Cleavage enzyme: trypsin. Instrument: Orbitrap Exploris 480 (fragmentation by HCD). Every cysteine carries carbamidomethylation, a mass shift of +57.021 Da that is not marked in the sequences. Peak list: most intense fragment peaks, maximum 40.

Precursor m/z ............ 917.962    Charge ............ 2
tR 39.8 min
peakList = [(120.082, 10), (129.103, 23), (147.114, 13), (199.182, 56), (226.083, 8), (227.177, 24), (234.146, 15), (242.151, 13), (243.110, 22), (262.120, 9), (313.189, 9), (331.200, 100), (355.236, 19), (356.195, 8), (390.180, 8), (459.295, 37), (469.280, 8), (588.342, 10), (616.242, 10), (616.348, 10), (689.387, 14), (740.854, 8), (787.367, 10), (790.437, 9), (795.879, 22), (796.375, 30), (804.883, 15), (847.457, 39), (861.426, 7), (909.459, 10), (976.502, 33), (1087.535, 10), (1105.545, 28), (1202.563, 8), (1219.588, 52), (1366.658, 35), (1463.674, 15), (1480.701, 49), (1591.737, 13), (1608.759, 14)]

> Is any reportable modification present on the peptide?
None to report.

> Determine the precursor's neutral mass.
1833.909 Da, the result of (m/z minus 1.00728) times 2.

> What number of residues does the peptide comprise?
It has 16 residues.

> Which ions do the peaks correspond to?
120.082 (Imm-F), 129.103 (y_1-H2O), 147.114 (y_1), 199.182 (a_2), 227.177 (b_2), 234.146 (y_2), 242.151 (internal-LQ), 243.110 (internal-QN), 262.120 (internal-NF), 313.189 (y_3-H2O), 331.200 (y_3), 355.236 (b_3), 356.195 (internal-LQN), 390.180 (internal-QNF), 459.295 (y_4), 469.280 (b_4), 588.342 (y_5), 616.348 (b_5), 689.387 (y_6), 740.854 (y_13(2+)), 790.437 (y_7), 795.879 (y_14-H2O(2+)), 796.375 (y_14-NH3(2+)), 804.883 (y_14(2+)), 847.457 (y_8), 861.426 (y_15(2+)), 909.459 (precursor-NH3(2+)), 976.502 (y_9), 1087.535 (y_10-H2O), 1105.545 (y_10), 1202.563 (y_11-NH3), 1219.588 (y_11), 1366.658 (y_12), 1463.674 (y_13-NH3), 1480.701 (y_13), 1591.737 (y_14-NH3), 1608.759 (y_14)

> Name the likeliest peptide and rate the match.
LLQNFNEEGTTEKPSK
Confidence in the match: 99%
Other contenders: nothing close

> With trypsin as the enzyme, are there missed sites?
None were missed.

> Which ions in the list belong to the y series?
y1, y2, y3, y4, y5, y6, y7, y8, y9, y10, y11, y12, y13, y14 and y15.

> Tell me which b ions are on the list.
b2, b3, b4 and b5.